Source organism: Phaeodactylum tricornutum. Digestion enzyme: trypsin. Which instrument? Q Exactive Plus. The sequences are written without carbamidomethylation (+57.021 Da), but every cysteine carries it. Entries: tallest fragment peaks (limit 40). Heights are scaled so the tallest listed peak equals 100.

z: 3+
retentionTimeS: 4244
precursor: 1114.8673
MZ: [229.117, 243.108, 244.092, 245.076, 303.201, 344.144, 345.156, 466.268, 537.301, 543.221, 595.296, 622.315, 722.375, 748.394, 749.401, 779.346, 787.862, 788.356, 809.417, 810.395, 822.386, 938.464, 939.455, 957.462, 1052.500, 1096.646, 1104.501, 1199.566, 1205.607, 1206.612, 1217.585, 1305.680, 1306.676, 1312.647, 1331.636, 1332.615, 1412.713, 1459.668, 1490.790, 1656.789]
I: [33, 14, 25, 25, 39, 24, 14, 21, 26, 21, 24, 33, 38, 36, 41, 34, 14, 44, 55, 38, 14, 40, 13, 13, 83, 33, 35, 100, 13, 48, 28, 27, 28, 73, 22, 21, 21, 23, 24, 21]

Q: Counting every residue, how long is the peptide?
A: It has 30 residues.

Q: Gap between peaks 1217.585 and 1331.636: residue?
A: Subtraction gives 114.051, which matches the residue mass of asparagine (N) (114.043).

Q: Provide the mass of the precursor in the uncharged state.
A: It comes to 3341.580 Da, via (m/z − 1.00728) × 3.

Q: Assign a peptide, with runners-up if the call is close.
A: ICAIHGGTFM(+15.99)LNQDIDEVLFNESGQAYGVK - high

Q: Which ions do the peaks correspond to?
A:
303.201,y3
466.268,y4
537.301,y5
722.375,y7
809.417,y8
938.464,y9
1052.500,y10
1199.566,y11
1312.647,y12
345.156,b3
595.296,b5
810.395,b8
957.462,b9
1104.501,b10
1217.585,b11
1331.636,b12
1459.668,b13
787.862,b14++
939.455,b9-H2O
779.346,b14-NH3++
229.117,internal DI
243.108,internal NQ
244.092,internal QD
245.076,internal DE
344.144,internal DID

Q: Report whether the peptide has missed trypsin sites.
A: No, none.